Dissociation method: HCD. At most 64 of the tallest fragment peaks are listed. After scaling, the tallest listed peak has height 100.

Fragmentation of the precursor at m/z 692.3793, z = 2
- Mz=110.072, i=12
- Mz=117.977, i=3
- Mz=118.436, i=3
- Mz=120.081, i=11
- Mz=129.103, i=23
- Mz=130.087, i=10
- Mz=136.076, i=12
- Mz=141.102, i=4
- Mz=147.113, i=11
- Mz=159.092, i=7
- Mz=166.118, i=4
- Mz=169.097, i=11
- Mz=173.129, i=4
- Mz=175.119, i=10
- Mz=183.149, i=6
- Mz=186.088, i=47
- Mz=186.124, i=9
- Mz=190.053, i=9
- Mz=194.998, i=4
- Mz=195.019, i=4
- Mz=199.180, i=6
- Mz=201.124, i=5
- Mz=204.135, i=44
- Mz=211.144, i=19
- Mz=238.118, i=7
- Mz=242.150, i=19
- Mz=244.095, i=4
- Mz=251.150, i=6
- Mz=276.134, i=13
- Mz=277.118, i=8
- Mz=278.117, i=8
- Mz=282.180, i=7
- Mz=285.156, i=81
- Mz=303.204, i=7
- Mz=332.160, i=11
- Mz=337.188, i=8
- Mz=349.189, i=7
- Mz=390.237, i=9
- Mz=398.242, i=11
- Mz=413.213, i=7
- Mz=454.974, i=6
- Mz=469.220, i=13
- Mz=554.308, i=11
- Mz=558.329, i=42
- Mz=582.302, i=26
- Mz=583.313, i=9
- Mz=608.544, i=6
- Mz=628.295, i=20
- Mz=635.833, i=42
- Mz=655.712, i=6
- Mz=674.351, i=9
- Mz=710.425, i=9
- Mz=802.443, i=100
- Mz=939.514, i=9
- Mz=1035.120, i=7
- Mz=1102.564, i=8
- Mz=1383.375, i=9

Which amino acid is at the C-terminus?
Lysine (K)

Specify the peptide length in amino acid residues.
Its length is 13 residues.

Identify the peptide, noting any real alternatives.
LPAYHPFPASVGK
Confidence: 99%
Alternative assignments: none

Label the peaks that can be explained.
mz,ion
110.07,imm H
120.08,imm F
129.10,y1-H2O
130.09,y1-NH3
136.08,imm Y
141.10,internal PA-CO
147.11,y1
169.10,internal PA
183.15,a2
186.12,y2-H2O
204.14,y2
211.14,b2
282.18,b3
303.20,y3
332.16,internal PAY
390.24,y4
469.22,internal PAYH
554.31,a5
558.33,y6
582.30,b5
635.83,y12++
802.44,y8
939.51,y9
1102.56,y10

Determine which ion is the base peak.
Assignment for m/z 802.443: y8, i.e. the last 8 residues (PFPASVGK), charge 1+.

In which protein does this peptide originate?
Neurogenic locus notch homolog protein 2 (NOTCH2, Q04721), residues 2370 to 2382.

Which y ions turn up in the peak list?
y1, y2, y3, y4, y6, y8, y9, y10 and y12.

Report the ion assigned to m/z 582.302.
The identity of the m/z 582.302 peak is b5: the first 5 residues (LPAYH), charge 1+.